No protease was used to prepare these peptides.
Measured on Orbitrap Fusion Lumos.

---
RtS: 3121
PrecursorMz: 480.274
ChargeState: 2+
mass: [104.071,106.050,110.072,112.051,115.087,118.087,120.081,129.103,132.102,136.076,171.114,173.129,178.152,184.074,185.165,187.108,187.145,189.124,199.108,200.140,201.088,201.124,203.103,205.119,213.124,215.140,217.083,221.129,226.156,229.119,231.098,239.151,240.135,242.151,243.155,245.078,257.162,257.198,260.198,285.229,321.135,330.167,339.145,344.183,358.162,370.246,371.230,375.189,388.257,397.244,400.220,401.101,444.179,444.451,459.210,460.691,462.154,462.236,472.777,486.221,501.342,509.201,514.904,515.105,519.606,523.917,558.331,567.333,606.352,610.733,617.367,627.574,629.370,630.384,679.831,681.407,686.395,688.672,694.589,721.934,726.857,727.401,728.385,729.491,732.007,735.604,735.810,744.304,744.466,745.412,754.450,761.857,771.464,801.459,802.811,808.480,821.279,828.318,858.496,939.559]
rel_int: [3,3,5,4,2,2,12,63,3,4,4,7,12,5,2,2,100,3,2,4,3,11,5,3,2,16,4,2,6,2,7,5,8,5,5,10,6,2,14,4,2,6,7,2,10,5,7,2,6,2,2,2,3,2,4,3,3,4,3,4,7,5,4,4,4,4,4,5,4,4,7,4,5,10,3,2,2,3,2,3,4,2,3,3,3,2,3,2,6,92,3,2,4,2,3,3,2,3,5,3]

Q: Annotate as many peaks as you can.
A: 187.15: a2, 745.41: y6, 215.14: b2, 260.20: y2, 201.12: internal ID-CO, 358.16: internal IDE, 245.08: internal DE, 630.38: y5, 371.23: y3-NH3, 501.34: y4, 388.26: y3, 330.17: b3, 257.16: internal QK, 370.25: y3-H2O, 858.50: y7, 242.15: internal IQ, 486.22: internal DEIQ, 217.08: internal DE-CO, 459.21: b4, 132.10: y1, 728.39: y6-NH3, 727.40: y6-H2O, 229.12: internal ID

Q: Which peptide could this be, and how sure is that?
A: TIDEIQKL
Match confidence: 0.99

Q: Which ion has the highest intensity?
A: What appears at m/z 187.145 is a2, namely the first 2 residues (TI), charge 1+, minus CO.

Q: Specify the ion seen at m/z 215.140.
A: m/z 215.140 = b2; the first 2 residues (TI), charge 1+.

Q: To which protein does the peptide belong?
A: DNA damage-binding protein 1 (DDB1, Q16531), residues 703 to 710.

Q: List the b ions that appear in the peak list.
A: b2, b3 and b4.